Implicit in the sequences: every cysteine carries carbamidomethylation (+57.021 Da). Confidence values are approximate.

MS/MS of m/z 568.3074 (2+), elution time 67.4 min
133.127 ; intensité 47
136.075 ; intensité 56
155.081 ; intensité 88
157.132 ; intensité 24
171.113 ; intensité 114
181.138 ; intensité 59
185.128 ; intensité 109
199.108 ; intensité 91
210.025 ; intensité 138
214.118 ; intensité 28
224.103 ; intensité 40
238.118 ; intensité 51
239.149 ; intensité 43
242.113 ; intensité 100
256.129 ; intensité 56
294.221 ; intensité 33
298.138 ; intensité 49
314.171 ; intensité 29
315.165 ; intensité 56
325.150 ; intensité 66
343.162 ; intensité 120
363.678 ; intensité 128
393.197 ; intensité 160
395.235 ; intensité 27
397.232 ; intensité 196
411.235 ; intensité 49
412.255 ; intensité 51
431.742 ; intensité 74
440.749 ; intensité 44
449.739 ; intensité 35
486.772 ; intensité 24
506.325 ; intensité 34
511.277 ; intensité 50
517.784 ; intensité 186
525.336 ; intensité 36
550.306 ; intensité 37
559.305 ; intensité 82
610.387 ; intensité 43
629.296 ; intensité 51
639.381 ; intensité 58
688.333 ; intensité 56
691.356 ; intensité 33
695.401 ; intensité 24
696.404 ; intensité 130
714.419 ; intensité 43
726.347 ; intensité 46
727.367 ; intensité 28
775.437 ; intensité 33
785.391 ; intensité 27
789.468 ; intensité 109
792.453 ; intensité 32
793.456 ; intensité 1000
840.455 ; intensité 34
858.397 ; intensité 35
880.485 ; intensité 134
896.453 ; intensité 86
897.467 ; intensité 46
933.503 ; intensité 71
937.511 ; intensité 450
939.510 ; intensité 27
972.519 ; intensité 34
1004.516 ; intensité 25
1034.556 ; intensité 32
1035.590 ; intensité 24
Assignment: TPGSPGNLQVR(+10.01) - 0.99
PTMs: a heavy SILAC label on R11
Elemental formula: C41[13C]6H80N12[15N]4O16
Calculated mass: 1134.6021 Da
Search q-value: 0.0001
Organism: Homo sapiens
Measured neutral mass: 1134.600 Da
Residues whose order the peaks leave open: Q9-V10
Labelled peaks: y1+ = 185.128, y3+ = 412.255, y4+ = 525.336, y5+ = 639.381, y6+ = 696.404, y7+ = 793.456, y7++ = 397.232, y8+ = 880.485, y8++ = 440.749, y9+ = 937.511, y10+ = 1034.556, y10++ = 517.784, b2+ = 199.108, b3+ = 256.129, b4+ = 343.162, y8-H2O++ = 431.742, b3-H2O+ = 238.118, b4-H2O+ = 325.150, a2+ = 171.113, a4+ = 315.165, precursor-H2O++ = 559.305, internal PG = 155.081, internal PGS-H2O = 224.103, internal PGS = 242.113

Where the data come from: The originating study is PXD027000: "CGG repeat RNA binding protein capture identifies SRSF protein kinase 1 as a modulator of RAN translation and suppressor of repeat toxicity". Source organism: Homo sapiens. Conditions of this sample: strain: HEK293T; material: cells; extract: FLAG pull-down of PP7-tagged RNA. Digestion protease: trypsin. Fragmentation was carried out by HCD, with Orbitrap Fusion as the instrument.